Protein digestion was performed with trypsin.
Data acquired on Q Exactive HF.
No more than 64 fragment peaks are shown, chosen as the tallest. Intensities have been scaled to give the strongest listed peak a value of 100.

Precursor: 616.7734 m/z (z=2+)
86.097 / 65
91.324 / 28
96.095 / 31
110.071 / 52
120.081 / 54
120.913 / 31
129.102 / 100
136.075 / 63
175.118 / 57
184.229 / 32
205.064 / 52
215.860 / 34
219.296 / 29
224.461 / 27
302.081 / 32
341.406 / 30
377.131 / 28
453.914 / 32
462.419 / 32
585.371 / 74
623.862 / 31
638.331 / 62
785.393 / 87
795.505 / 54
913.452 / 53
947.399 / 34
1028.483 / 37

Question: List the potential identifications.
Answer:
- M(ox)GDGAFSNVYR (prob. 99%)

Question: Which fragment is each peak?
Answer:
- 175.118: y1
- 638.331: y5
- 785.393: y6
- 913.452: y8
- 1028.483: y9
- 205.064: b2
- 302.081: b3-H2O
- 120.081: immonium F
- 136.075: immonium Y

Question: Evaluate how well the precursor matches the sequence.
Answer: Taking 616.7719 as the calculated m/z, the error equals +2.5 ppm.